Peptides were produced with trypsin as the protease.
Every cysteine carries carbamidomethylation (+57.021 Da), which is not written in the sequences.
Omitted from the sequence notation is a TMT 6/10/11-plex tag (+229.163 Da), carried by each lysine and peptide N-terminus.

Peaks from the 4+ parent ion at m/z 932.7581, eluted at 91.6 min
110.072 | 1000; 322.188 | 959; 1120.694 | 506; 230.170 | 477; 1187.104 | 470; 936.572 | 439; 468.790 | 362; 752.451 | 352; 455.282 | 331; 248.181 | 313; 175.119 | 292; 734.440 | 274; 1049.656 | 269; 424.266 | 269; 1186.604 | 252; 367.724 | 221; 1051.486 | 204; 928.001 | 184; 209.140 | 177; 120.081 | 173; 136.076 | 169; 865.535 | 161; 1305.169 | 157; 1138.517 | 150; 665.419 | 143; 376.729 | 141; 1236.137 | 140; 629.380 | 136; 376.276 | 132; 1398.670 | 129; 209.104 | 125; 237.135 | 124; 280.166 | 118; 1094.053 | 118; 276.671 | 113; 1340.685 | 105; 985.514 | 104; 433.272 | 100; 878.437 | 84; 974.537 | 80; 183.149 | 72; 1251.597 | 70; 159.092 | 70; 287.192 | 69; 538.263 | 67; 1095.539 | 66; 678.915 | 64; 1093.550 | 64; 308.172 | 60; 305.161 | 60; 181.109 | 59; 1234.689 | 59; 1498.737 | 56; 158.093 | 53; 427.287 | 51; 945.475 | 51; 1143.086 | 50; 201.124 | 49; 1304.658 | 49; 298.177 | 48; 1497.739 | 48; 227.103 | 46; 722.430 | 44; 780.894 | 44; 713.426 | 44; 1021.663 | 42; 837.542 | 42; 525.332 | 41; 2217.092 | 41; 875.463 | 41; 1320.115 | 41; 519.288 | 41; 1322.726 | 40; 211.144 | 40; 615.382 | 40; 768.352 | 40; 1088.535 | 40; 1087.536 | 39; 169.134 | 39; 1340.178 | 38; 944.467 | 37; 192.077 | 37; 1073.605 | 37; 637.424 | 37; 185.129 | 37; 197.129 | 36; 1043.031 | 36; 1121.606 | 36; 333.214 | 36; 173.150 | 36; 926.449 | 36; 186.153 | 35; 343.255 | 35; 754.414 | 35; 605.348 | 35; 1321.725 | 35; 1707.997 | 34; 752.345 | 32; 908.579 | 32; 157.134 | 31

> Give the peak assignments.
110.072 [H immonium], 322.188 [y2], 1120.694 [b10], 230.170 [cleaved tag], 1187.104 [y18 2+ isotope], 936.572 [b8], 752.451 [b6], 455.282 [b3], 175.119 [y1], 734.440 [b6-H2O], 1049.656 [b9], 1186.604 [y18 2+], 1051.486 [y8], 928.001 [y13 2+], 209.140 [int HV-CO], 120.081 [F immonium], 865.535 [b7], 1138.517 [y9], 665.419 [b5], 1236.137 [y19 2+], 629.380 [b11 2+], 1398.670 [y11], 209.104 [int AH], 237.135 [int HV], 280.166 [int PLS-H2O], 1094.053 [y16 2+ isotope], 1340.685 [y21 2+ isotope], 985.514 [y14 2+], 183.149 [int PL-CO], 1251.597 [y10], 159.092 [W immonium], 287.192 [b1], 538.263 [y4], 678.915 [b12 2+], 1093.550 [y16 2+], 308.172 [int AHV], 305.161 [y2-NH3], 181.109 [int AH-CO], 1498.737 [y12 isotope], 158.093 [y1-NH3], 427.287 [a3], 1143.086 [y17 2+], 201.124 [int LS], 1304.658 [y20 2+], 298.177 [int PLS], 1497.739 [y12], 722.430 [b13 2+], 713.426 [b13-H2O 2+], 1021.663 [a9], 837.542 [a7], 211.144 [int PL], 768.352 [y6], 1340.178 [y21 2+], 637.424 [a5], 185.129 [int LA], 1043.031 [y15 2+], 908.579 [a8], 157.134 [int LA-CO]

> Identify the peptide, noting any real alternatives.
GPAPLSLALAHVSVTDDKVFLSPWTETDFR (99%)